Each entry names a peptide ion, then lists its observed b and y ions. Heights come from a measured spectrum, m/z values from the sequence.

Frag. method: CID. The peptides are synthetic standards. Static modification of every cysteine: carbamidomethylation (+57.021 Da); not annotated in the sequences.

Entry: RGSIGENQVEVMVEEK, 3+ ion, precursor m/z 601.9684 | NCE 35
- 203.103; 1.6 = y3^2
- 214.130; 0.5 = b2
- 236.137; 2.7 = b5^2
- 276.155; 10.4 = y2
- 301.162; 2.5 = b3
- 318.157; 7.6 = y5^2
- 357.680; 10.1 = b7^2
- 367.691; 6.1 = y6^2
- 405.198; 20.8 = y3
- 414.246; 12.4 = b4
- 421.709; 39.4 = b8^2
- 432.213; 7.1 = y7^2
- 471.244; 90.8 = b9^2
- 471.267; 90.8 = b5
- 481.747; 13.0 = y8^2
- 504.266; 22.8 = y4
- 535.765; 36.9 = b10^2
- 585.299; 100.0 = b11^2
- 635.307; 24.6 = y5
- 650.819; 16.3 = b12^2
- 667.319; 4.7 = y11^2
- 700.354; 24.7 = b13^2
- 714.353; 10.2 = b7
- 734.375; 26.4 = y6
- 752.372; 5.7 = y13^2
- 764.875; 20.3 = b14^2
- 824.398; 8.3 = y15^2
- 829.396; 38.9 = b15^2
- 842.411; 27.1 = b8
- 863.418; 68.9 = y7
- 941.480; 10.8 = b9
- 962.486; 21.0 = y8
- 1070.522; 0.9 = b10
- 1090.545; 2.3 = y9
- 1169.591; 0.9 = b11

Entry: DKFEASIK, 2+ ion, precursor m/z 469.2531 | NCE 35
- 147.113; 3.5 = y1
- 244.129; 9.7 = b2
- 260.197; 1.7 = y2
- 274.158; 0.1 = y5^2
- 296.142; 0.2 = b5^2
- 347.229; 3.5 = y3
- 391.198; 8.4 = b3
- 396.200; 0.3 = b7^2
- 411.740; 49.2 = y7^2
- 418.266; 13.9 = y4
- 520.240; 4.1 = b4
- 547.309; 26.2 = y5
- 591.277; 2.3 = b5
- 678.309; 1.9 = b6
- 694.377; 100.0 = y6
- 791.393; 5.3 = b7
- 822.472; 0.2 = y7

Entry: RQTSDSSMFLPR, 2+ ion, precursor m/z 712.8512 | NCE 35
- 272.172; 6.1 = y2
- 285.167; 1.1 = b2
- 338.156; 3.3 = b6^2
- 381.672; 0.8 = b7^2
- 385.256; 1.9 = y3
- 386.215; 1.2 = b3
- 419.218; 1.8 = y7^2
- 447.193; 1.5 = b8^2
- 473.247; 1.7 = b4
- 520.727; 14.3 = b9^2
- 532.324; 3.5 = y4
- 570.771; 2.3 = y10^2
- 577.269; 10.3 = b10^2
- 588.274; 43.7 = b5
- 625.795; 5.8 = b11^2
- 634.801; 6.7 = y11^2
- 663.365; 5.3 = y5
- 675.306; 6.0 = b6
- 750.397; 3.3 = y6
- 762.338; 1.9 = b7
- 837.429; 67.0 = y7
- 893.378; 6.9 = b8
- 952.456; 3.1 = y8
- 1039.488; 42.3 = y9
- 1040.447; 100.0 = b9
- 1140.535; 7.6 = y10
- 1153.531; 32.0 = b10
- 1250.583; 19.3 = b11
- 1268.594; 16.7 = y11

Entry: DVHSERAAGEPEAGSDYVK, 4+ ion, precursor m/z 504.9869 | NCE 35
- 147.113; 0.6 = y1
- 205.126; 0.5 = y3^2
- 215.103; 0.5 = b2
- 220.100; 0.2 = b4^2
- 242.117; 0.5 = b6^3
- 246.181; 1.6 = y2
- 262.639; 0.4 = y4^2
- 289.475; 0.2 = b8^3
- 306.155; 2.1 = y5^2
- 334.666; 6.3 = y6^2
- 351.497; 1.0 = b10^3
- 362.672; 1.2 = b6^2
- 370.185; 23.1 = y7^2
- 383.848; 5.5 = b11^3
- 398.191; 1.3 = b7^2
- 409.245; 2.5 = y3
- 426.862; 59.4 = b12^3
- 433.709; 2.5 = b8^2
- 462.220; 4.0 = b9^2
- 469.548; 14.2 = b14^3
- 483.232; 12.9 = y9^2
- 524.271; 5.2 = y4
- 526.741; 57.8 = b10^2
- 526.918; 57.8 = y15^3
- 536.901; 0.8 = b16^3
- 555.929; 0.5 = y16^3
- 575.268; 16.0 = b11^2
- 576.264; 2.9 = y11^2
- 591.255; 3.8 = b17^3
- 601.615; 1.4 = y17^3
- 611.304; 9.2 = y5
- 624.278; 5.6 = b18^3
- 634.638; 1.5 = y18^3
- 639.789; 100.0 = b12^2
- 647.302; 1.2 = y13^2
- 668.325; 37.6 = y6
- 675.308; 5.7 = b13^2
- 703.818; 2.6 = b14^2
- 724.337; 0.4 = b6
- 725.352; 0.2 = y14^2
- 739.362; 24.4 = y7
- 747.334; 0.4 = b15^2
- 795.374; 0.4 = b7
- 804.848; 1.2 = b16^2
- 833.389; 0.4 = y16^2
- 866.411; 0.5 = b8
- 868.405; 0.8 = y8
- 886.380; 2.2 = b17^2
- 923.433; 0.3 = b9
- 965.457; 0.1 = y9
- 1052.476; 0.9 = b10

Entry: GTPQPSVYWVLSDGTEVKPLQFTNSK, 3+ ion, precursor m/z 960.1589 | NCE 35
- 348.188; 4.0 = y3
- 384.188; 25.3 = b4
- 419.227; 1.4 = y7^2
- 449.235; 5.3 = y4
- 481.241; 2.1 = b5
- 531.801; 15.7 = y9^2
- 568.273; 4.2 = b6
- 581.335; 21.1 = y10^2
- 596.304; 12.2 = y5
- 667.341; 7.6 = b7
- 724.362; 11.2 = y6
- 782.404; 9.9 = y14^2
- 825.920; 25.6 = y15^2
- 830.404; 8.5 = b8
- 837.446; 17.3 = y7
- 934.499; 100.0 = y8
- 1016.484; 11.2 = b9
- 1025.036; 57.5 = y18^2
- 1062.594; 22.5 = y9
- 1078.057; 2.8 = b20^2
- 1115.552; 8.2 = b10
- 1142.086; 3.7 = b21^2
- 1156.102; 9.6 = y20^2
- 1161.663; 26.0 = y10
- 1228.636; 7.0 = b11
- 1266.145; 1.4 = b23^2
- 1290.705; 11.1 = y11
- 1315.668; 13.2 = b12
- 1323.166; 0.7 = b24^2
- 1391.753; 2.2 = y12
- 1411.224; 0.6 = y25^2
- 1430.695; 9.5 = b13
- 1448.774; 17.3 = y13
- 1563.801; 3.7 = y14
- 1588.764; 0.8 = b15
- 1650.833; 4.3 = y15
- 1717.807; 2.6 = b16
- 1816.875; 3.2 = b17
- 1944.970; 1.1 = b18

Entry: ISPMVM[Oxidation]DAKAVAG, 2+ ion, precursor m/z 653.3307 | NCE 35
- 201.123; 0.4 = b2
- 246.145; 0.5 = y3
- 298.176; 0.2 = b3
- 316.174; 0.3 = y7^2
- 317.182; 0.8 = y4
- 429.217; 1.8 = b4
- 439.226; 1.0 = y9^2
- 445.277; 1.1 = y5
- 495.243; 1.0 = b9^2
- 504.746; 0.6 = y10^2
- 516.314; 4.2 = y6
- 528.285; 6.2 = b5
- 530.762; 36.6 = b10^2
- 553.273; 100.0 = y11^2
- 580.296; 46.1 = b11^2
- 596.789; 2.9 = y12^2
- 615.815; 45.6 = b12^2
- 631.341; 5.9 = y7
- 675.320; 5.2 = b6
- 778.376; 3.0 = y8
- 790.347; 2.6 = b7
- 861.384; 4.9 = b8
- 877.445; 2.9 = y9
- 989.479; 3.2 = b9
- 1008.485; 0.6 = y10
- 1060.517; 8.9 = b10
- 1105.538; 2.4 = y11
- 1159.585; 6.6 = b11
- 1192.570; 0.1 = y12

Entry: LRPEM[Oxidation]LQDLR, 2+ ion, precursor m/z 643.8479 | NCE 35
- 270.192; 6.7 = b2
- 288.203; 96.3 = y2
- 322.165; 0.1 = b5^2
- 322.690; 0.1 = y5^2
- 367.245; 0.8 = b3
- 378.707; 0.1 = b6^2
- 396.208; 0.2 = y6^2
- 403.230; 0.8 = y3
- 442.737; 0.4 = b7^2
- 496.288; 7.6 = b4
- 500.250; 1.0 = b8^2
- 509.255; 3.0 = y8^2
- 531.289; 0.8 = y4
- 556.792; 1.1 = b9^2
- 587.306; 0.8 = y9^2
- 756.407; 0.6 = b6
- 791.408; 3.9 = y6
- 884.466; 1.3 = b7
- 920.451; 0.2 = y7
- 999.493; 100.0 = b8
- 1017.503; 11.2 = y8
- 1112.577; 2.9 = b9

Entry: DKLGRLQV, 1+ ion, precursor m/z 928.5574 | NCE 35
- 357.213; 0.4 = b3
- 359.229; 0.1 = y3
- 414.235; 0.2 = b4
- 515.330; 0.6 = y4
- 570.336; 4.7 = b5
- 572.352; 1.2 = y5
- 683.420; 2.1 = b6
- 685.436; 2.4 = y6
- 811.478; 6.0 = b7
- 813.531; 100.0 = y7

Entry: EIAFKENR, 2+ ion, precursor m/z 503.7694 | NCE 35
- 175.119; 3.8 = y1
- 243.134; 12.5 = b2
- 273.653; 3.8 = y4^2
- 289.162; 62.3 = y2
- 295.171; 0.2 = b5^2
- 314.171; 9.7 = b3
- 347.188; 17.2 = y5^2
- 382.706; 100.0 = y6^2
- 418.204; 35.7 = y3
- 439.248; 57.6 = y7^2
- 461.239; 5.4 = b4
- 546.299; 49.4 = y4
- 589.334; 4.6 = b5
- 693.368; 44.1 = y5
- 718.377; 27.3 = b6
- 764.405; 66.4 = y6
- 832.420; 4.1 = b7
- 877.489; 2.5 = y7

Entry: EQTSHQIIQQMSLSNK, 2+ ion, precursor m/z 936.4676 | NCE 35
- 261.156; 1.5 = y2
- 348.188; 23.0 = y3
- 359.156; 2.3 = b3
- 446.188; 1.8 = b4
- 461.272; 13.5 = y4
- 468.234; 1.8 = y8^2
- 469.241; 1.2 = b8^2
- 524.776; 1.9 = y9^2
- 533.270; 2.9 = b9^2
- 548.304; 38.5 = y5
- 581.318; 2.4 = y10^2
- 583.247; 15.2 = b5
- 597.299; 5.3 = b10^2
- 645.348; 4.8 = y11^2
- 679.344; 42.4 = y6
- 706.335; 7.4 = b12^2
- 711.306; 29.3 = b6
- 713.877; 26.9 = y12^2
- 757.393; 19.0 = y13^2
- 806.393; 46.2 = b14^2
- 807.403; 76.9 = y7
- 824.390; 57.1 = b7
- 863.415; 24.5 = b15^2
- 871.946; 52.8 = y15^2
- 1048.546; 100.0 = y9
- 1065.532; 23.7 = b9
- 1161.630; 61.9 = y10
- 1193.591; 25.7 = b10
- 1289.688; 60.6 = y11
- 1324.631; 32.7 = b11
- 1411.663; 10.6 = b12
- 1426.747; 15.7 = y12
- 1513.779; 9.5 = y13
- 1524.748; 17.5 = b13
- 1611.780; 5.8 = b14
- 1614.827; 4.5 = y14
- 1725.823; 5.6 = b15

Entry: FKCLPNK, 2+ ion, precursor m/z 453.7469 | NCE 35
- 147.113; 2.1 = y1
- 236.150; 0.1 = y4^2
- 261.156; 2.1 = y2
- 275.146; 0.4 = b4^2
- 276.171; 23.0 = b2
- 316.165; 0.2 = y5^2
- 358.208; 26.1 = y3
- 380.213; 16.7 = y6^2
- 380.694; 16.7 = b6^2
- 436.201; 20.9 = b3
- 471.293; 11.8 = y4
- 549.285; 13.9 = b4
- 631.323; 100.0 = y5
- 646.338; 1.1 = b5
- 759.418; 3.9 = y6
- 760.381; 7.2 = b6